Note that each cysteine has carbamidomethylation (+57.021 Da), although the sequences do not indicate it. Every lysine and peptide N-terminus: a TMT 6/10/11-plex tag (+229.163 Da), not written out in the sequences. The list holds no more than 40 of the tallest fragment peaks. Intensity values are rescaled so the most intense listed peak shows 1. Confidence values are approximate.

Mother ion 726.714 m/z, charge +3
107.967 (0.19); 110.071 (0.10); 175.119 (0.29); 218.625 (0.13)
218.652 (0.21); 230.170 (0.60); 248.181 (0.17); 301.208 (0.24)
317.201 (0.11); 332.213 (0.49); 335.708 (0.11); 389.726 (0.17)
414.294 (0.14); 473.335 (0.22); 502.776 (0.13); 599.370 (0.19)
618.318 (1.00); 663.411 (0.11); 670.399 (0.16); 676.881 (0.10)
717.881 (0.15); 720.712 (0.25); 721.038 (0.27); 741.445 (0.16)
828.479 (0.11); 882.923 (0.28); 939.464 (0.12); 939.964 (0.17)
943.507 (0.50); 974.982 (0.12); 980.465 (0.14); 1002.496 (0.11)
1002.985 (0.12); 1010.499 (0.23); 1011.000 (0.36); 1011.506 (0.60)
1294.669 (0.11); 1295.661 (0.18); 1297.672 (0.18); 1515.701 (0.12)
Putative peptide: ALGQAASDSSGPEDMKR
Match confidence: near certain
PTMs: only the fixed ones
Calculated mass: 2177.1152 Da
Share of listed intensity explained: 58%
Cleavages seen: 10 of 16
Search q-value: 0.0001
Order not shown by the fragments: G3-Q4, S9-G11, P12-E13, M15-K16
Assigned peaks:
ion	m/z
y1	175.119
whole tag	230.170
b1	301.208
y3++	332.213
y4++	389.726
b2	414.294
y6++	502.776
b4	599.370
y9++	618.318
y3	663.411
p-H2O+++	720.712
p-NH3+++	721.038
b6	741.445
b7	828.479
y15++	882.923
y16++	939.464
y16++ 13C	939.964
b8	943.507
b14	1515.701

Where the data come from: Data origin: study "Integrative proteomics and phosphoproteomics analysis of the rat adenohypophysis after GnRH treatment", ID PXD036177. Sample species: Rattus norvegicus. Sample conditions: material: adenohypophysis; multiplexed conditions: negative control and GnRH (gonadorelin) treated. Protease: trypsin. Acquired on Q Exactive HF with HCD.